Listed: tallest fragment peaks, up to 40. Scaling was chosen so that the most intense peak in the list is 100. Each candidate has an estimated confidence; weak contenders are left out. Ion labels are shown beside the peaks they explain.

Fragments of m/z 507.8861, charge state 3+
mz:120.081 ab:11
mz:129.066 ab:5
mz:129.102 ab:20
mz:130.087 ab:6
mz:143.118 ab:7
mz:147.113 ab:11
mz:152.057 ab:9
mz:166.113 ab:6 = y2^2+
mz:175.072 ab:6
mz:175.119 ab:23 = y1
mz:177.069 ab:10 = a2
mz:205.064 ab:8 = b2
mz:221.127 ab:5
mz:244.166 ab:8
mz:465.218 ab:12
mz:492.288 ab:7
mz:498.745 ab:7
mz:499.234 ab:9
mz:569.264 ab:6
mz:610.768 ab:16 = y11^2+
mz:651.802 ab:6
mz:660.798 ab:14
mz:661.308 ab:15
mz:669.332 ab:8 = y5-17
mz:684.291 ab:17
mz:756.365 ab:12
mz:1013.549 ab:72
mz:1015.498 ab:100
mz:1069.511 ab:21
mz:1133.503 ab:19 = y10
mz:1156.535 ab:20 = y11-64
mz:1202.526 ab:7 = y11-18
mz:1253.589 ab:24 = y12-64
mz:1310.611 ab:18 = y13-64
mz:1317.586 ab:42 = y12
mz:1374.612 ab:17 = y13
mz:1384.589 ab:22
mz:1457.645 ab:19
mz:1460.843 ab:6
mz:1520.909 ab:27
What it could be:
  M(ox)GPSGGEGM(ox)EPERR 90%
Mods: oxidation on M1 and oxidation on M9; Elemental formula: C58H96N20O24S2; Theoretical neutral mass: 1520.6348 Da; Precursor mass error: +1.1 ppm; Explained intensity: 32%; Backbone bonds with an ion: 6 of 13; From protein: LIM and SH3 domain protein 1 (LASP1, Q14847); Position in protein: 131-144; Precursor neutral mass: 1520.636 Da

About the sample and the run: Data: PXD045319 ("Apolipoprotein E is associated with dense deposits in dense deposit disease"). Origin (species): Homo sapiens. Recorded for this sample: material: laser-microdissected glomeruli (FFPE kidney biopsy). The proteins underwent trypsin digestion.